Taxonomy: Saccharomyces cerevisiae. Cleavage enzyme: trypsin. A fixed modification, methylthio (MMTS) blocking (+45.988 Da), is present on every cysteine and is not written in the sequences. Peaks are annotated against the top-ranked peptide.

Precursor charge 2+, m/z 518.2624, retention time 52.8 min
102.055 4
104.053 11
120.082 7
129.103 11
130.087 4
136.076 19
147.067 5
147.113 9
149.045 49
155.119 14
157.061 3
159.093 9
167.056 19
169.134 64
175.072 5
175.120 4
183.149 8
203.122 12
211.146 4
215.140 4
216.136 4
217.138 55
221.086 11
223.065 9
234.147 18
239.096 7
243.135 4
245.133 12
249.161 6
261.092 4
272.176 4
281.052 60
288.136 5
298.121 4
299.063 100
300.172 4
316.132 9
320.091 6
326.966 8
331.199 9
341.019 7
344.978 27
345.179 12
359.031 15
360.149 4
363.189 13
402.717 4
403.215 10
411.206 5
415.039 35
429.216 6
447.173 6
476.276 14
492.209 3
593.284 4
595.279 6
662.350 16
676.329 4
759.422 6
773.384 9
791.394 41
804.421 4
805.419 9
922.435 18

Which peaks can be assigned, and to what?
y1 = 147.113, y2 = 234.147, y3 = 363.189, y4 = 476.276, y5 = 662.350, y6 = 791.394, y7 = 922.435, b2 = 245.133, y1-18 = 129.103, y1-17 = 130.087, y2-18 = 216.136, y3-18 = 345.179, y6-18 = 773.384, a2 = 217.138, int. EWL-18 = 411.206, int. EWL = 429.216, int. MEW = 447.173, imm. E = 102.055, imm. M = 104.053, imm. W = 159.093

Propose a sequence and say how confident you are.
1. LMEWLESK: near certain, 99%

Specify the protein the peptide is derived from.
Apurinic-apyrimidinic endonuclease 1 (APN1, P22936), residues 289 to 296.